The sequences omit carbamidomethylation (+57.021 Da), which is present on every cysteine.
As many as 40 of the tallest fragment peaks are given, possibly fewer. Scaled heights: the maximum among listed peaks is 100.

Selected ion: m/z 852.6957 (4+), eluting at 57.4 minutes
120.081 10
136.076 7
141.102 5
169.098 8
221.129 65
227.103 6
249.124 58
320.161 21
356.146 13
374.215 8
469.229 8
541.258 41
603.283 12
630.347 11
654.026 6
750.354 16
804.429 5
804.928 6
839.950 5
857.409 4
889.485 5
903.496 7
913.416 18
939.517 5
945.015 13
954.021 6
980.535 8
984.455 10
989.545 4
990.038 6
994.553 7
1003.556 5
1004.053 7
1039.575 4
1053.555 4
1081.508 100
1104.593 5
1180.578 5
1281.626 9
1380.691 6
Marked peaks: 1081.51 is y9; 541.26 is y9(2+); 913.42 is y7; 750.35 is y6; 603.28 is y5; 984.46 is y8; 120.08 is imm F; 1281.63 is y11; 374.22 is y3; 169.10 is internal PA; 136.08 is imm Y; 1380.69 is y12; 1180.58 is y10; 141.10 is internal PA-CO
Putative IDs:
1) (ac)-KMKETAEAYLGKKVTHAVVTVPAYFNDAQR (fairly confident)
Elemental formula: C153H243N41O45S; Theoretical neutral mass: 3406.7707 Da; Precursor error: -5.0 ppm; Explained intensity: 46%; Species: Homo sapiens; Neutral mass: 3406.754 Da

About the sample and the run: The sample is from Homo sapiens. These are HCD spectra.